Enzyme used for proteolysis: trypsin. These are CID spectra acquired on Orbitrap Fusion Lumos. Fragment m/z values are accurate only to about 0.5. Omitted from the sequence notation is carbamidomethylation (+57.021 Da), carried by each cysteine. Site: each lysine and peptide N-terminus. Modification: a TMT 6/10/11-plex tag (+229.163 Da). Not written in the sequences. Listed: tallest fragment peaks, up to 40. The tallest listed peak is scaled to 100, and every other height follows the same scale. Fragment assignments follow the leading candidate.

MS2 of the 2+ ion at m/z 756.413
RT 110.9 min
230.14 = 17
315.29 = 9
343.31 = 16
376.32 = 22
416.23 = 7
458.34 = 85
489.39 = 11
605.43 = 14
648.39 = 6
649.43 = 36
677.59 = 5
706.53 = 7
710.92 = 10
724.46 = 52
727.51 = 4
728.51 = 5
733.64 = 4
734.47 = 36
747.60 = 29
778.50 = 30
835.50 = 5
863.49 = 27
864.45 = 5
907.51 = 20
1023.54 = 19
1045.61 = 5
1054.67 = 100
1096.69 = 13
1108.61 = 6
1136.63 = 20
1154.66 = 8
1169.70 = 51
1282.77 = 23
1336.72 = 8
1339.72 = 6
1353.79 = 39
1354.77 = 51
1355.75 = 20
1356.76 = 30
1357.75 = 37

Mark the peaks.
ion	m/z
y1 +K	376.32
y2 +L	489.39
y3 +C	649.43
y4 +E	778.50
y5 +E	907.51
y6 +F	1054.67
y7 +D	1169.70
b1 +L	343.31
b2 +D	458.34
b3 +F	605.43
b4 +E	734.47
b5 +E	863.49
b6 +C	1023.54
b7 +L	1136.63
a1	315.29
a4	706.53
a5	835.50
a7	1108.61
p-H2O++	747.60
b5 isotope	864.45

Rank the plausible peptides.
{"LDFEECLK": "99%"}

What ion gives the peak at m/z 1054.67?
That peak, m/z 1054.67, is y6: the last 6 residues (FEECLK), charge 1+.